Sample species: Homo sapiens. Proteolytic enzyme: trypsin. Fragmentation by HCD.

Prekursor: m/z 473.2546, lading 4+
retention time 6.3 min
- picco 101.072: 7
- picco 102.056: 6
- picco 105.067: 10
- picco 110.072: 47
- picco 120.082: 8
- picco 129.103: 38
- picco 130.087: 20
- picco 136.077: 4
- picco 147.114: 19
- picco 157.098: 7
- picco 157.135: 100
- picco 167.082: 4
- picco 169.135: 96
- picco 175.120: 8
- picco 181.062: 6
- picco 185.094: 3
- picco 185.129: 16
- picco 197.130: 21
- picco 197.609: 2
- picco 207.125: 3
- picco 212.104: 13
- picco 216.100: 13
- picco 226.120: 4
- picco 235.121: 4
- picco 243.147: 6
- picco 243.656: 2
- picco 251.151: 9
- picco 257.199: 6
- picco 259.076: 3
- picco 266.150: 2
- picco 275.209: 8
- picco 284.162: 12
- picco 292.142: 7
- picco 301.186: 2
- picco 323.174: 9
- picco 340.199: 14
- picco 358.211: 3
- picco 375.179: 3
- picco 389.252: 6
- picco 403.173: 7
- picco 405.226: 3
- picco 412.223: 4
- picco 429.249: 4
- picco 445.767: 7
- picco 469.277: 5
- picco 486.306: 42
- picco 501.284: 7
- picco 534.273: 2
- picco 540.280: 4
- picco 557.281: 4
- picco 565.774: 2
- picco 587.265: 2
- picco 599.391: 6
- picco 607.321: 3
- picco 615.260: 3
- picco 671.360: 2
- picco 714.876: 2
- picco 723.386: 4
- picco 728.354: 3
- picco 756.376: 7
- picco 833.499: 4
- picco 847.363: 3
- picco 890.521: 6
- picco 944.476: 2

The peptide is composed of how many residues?
17 residues long.

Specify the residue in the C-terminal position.
K, lysine.

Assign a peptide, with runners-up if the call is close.
AIPVSQQM[+15.9949]EGPHLPNKK (0.99)

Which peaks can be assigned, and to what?
m/z 101.072: immonium Q
m/z 102.056: immonium E
m/z 110.072: immonium H
m/z 129.103: y1-H2O
m/z 130.087: y1-NH3
m/z 147.114: y1
m/z 157.135: a2
m/z 169.135: int PV-CO
m/z 185.129: b2
m/z 197.130: int PV
m/z 207.125: int PH-CO
m/z 212.104: int PN
m/z 216.100: int SQ
m/z 235.121: int PH
m/z 243.147: int NK
m/z 243.656: y4^2
m/z 251.151: int HL
m/z 257.199: y2-H2O
m/z 266.150: int PVS-H2O
m/z 275.209: y2
m/z 284.162: int PVS
m/z 292.142: int GPH
m/z 340.199: int PNK
m/z 389.252: y3
m/z 405.226: int GPHL
m/z 412.223: int PVSQ
m/z 445.767: y8^2
m/z 469.277: y4-NH3
m/z 486.306: y4
m/z 501.284: y9-H2O^2
m/z 540.280: int PVSQQ
m/z 599.391: y5
m/z 833.499: y7
m/z 890.521: y8

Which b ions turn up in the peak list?
b2.

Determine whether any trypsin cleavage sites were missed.
1, namely after K16.

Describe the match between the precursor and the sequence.
Referenced to the computed m/z of 473.2530, the error is +3.4 ppm.